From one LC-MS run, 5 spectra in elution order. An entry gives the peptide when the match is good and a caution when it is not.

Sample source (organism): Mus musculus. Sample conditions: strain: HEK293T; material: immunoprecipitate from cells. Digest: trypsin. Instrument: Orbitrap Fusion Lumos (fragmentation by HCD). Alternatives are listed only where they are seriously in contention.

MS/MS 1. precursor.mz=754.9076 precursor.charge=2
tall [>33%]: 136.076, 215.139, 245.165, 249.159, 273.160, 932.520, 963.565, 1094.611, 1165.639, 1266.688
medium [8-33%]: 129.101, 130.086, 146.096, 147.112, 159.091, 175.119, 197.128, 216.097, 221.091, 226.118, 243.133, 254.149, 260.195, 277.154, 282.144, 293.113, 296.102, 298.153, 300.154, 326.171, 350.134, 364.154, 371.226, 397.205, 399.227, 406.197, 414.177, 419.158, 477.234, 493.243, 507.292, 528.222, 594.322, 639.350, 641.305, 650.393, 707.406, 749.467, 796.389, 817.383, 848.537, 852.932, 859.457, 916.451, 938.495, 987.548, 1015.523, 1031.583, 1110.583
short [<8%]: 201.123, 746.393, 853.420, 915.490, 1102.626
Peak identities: y1 +R (175.119), y5 (650.393), y6 +V (749.467), y7 +V (848.537), y8 +D (963.565), y9 +M (1094.611), y10 +A (1165.639), y11 +T (1266.688), b2 +(ac)-TV (243.133), b3-H2O (326.171), b4-H2O (397.205), a2 (215.139), parent-NH3^2 (746.393), internal TAMD (419.158), internal DVVY (477.234), imm. Y (136.076)
Match: (ac)-TVTAMDVVYALKR
Confidence: moderate
Neutral mass: 1507.801 Da

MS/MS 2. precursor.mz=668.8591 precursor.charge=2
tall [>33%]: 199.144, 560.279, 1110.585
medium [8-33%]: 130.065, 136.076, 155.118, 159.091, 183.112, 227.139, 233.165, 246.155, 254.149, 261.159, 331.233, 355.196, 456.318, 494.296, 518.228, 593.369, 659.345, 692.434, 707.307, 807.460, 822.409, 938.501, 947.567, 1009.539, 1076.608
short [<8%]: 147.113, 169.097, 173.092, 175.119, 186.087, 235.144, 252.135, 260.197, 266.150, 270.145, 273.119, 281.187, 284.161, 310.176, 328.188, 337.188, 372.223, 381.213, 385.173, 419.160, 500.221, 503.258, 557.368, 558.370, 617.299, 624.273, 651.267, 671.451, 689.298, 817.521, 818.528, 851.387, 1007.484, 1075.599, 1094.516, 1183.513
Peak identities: y1 +K (147.113), y2 +L (260.197), y3 +A (331.233), y4 +Y (494.296), y5 +V (593.369), y6 +V (692.434), y7 +D (807.460), y8 +M (938.501), y9 +A (1009.539), y10 +T (1110.585), b2 +(+26)-TV (227.139), b3 +T (328.188), b3-H2O (310.176), b4-H2O (381.213), a2 (199.144), internal TA (173.092), internal TAMD (419.160), imm. Y (136.076)
Match: (+26)-TVTAMDVVYALK
Confidence: moderate
Neutral mass: 1335.704 Da

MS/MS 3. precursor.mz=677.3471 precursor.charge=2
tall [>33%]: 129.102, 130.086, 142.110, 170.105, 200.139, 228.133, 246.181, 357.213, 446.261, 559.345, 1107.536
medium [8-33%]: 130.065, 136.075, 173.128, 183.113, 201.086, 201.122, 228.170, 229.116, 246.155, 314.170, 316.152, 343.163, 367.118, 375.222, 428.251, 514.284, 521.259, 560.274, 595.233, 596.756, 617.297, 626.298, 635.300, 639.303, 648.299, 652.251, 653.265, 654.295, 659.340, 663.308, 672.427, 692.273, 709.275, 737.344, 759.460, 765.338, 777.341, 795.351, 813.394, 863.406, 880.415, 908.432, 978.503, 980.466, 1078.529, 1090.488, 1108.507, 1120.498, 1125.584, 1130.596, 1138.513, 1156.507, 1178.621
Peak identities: y2 +VK (246.181), y3 +E (375.222), y4 +A (446.261), y5 +I (559.345), y6 +I (672.427), y7 +S (759.460), b2 +NL (228.133), b3 +D(al) (367.118), b5 +LD (595.233), b7 +SI (795.351), b8 +I (908.432), b10 +AE (1108.507), y1-H2O (129.102), y1-NH3 (130.086), y2-H2O (228.170), y3-H2O (357.213), y4-H2O (428.251), b7-H2O (777.341), b10-H2O (1090.488), a2 (200.139), internal SI-CO (173.128), internal SI-H2O (183.113), internal AE (201.086), internal SI (201.122), internal LD (229.116), internal IAE (314.170), internal LDS (316.152)
Match: NLDLDSIIAEVK with an aluminium ion in place of three protons (+23.958 Da) (unlocalised)
Confidence: strong
Neutral mass: 1352.680 Da

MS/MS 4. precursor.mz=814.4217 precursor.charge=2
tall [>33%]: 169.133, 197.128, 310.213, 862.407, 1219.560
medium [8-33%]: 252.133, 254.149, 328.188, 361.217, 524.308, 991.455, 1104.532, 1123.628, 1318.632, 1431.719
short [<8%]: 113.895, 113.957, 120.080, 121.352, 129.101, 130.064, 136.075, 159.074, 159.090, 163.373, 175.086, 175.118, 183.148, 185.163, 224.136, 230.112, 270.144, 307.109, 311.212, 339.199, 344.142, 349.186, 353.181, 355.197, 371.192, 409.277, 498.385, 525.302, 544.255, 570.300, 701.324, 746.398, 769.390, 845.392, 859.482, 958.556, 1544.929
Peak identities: y1 +R (175.118), y3 +SV (361.217), y8 (862.407), y9 +E (991.455), y10 +L (1104.532), y11 +D (1219.560), y12 +V (1318.632), y13 +L (1431.719), b2 +(+26)-AV (197.128), b3 +L (310.213), b4 +V (409.277), b5 +D (524.308), y8-NH3 (845.392), y10-NH3^2 (544.255), a2 (169.133), internal GT (159.074), internal LVD (328.188)
Match: (+26)-AVLVDLEPGTMDSVR
Confidence: strong
Precursor mass error: +0.1 ppm
Neutral mass: 1626.829 Da
Stretches of unproven order: A1-V2, P8-D12, S13-V14

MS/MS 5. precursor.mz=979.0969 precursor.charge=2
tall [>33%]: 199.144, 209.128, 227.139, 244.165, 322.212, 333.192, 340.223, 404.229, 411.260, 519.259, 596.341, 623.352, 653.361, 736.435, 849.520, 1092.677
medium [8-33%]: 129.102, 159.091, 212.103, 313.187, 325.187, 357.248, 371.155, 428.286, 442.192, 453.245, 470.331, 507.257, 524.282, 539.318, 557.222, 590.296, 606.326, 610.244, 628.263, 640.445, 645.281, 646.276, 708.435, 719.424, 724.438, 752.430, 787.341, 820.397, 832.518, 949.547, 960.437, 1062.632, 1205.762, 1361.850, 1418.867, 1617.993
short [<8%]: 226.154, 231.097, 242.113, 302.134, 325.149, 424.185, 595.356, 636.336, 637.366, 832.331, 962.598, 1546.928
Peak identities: y2 +PK (244.165), y3 +L (357.248), y4 +L (470.331), y6 +AV (640.445), y10 (1092.677), y11 +L (1205.762), y13 +GV (1361.850), y14 +G (1418.867), y15 +Q (1546.928), b2 +(+26)-VT (227.139), b3 +I (340.223), b4 +A (411.260), b5 +Q (539.318), b6 +G (596.341), b7 +G (653.361), b8 +V (752.430), y1-H2O (129.102), y2-H2O (226.154), b2-H2O (209.128), b3-H2O (322.212), b7-NH3 (636.336), a2 (199.144), a8 (724.438), internal PN (212.103), internal IAQ (313.187), internal LPN (325.187), internal PNIQ (453.245), internal PNIQA (524.282), internal PNIQAV (623.352)
Match: (+26)-VTIAQGGVLPNIQAVLLPK
Confidence: strong
Precursor mass error: +1.1 ppm
Neutral mass: 1956.179 Da
Stretches of unproven order: V1-T2, P10-Q13, A14-V15, P18-K19